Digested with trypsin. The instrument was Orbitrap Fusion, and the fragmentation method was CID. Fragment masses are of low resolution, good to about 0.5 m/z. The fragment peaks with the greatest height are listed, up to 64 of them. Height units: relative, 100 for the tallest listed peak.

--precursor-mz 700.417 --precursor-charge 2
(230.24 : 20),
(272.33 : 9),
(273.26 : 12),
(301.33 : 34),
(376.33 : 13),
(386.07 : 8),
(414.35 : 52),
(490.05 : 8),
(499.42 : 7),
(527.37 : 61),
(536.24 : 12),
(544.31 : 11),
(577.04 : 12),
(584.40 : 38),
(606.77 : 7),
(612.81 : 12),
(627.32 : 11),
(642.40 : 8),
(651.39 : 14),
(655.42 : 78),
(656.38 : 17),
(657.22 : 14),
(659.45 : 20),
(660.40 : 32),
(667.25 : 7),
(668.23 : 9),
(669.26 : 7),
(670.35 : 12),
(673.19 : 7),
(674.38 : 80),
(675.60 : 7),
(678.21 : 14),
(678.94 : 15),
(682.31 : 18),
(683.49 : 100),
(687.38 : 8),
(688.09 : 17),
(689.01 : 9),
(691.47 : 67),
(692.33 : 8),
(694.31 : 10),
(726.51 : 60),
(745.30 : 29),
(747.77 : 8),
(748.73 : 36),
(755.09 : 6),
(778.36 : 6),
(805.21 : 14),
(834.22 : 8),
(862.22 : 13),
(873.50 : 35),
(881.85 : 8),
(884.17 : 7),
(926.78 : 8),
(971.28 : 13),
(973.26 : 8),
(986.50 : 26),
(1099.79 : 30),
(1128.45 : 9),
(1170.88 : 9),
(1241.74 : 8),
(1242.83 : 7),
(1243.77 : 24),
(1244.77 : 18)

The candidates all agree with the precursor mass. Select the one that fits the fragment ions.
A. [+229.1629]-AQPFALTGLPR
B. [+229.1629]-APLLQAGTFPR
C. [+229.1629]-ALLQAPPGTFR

Answer: C
Matching the b and y ions to the spectrum gives 7 for A, 5 for B and 11 for C.

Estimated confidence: 0.99
Marked peaks: [(273.26, "a1"), (301.33, "b1"), (414.35, "b2"), (499.42, "a3"), (527.37, "b3"), (655.42, "b4"), (674.38, "y6"), (691.47, "p-H2O^2"), (726.51, "b5"), (745.30, "y7"), (873.50, "y8"), (986.50, "y9"), (1099.79, "y10")]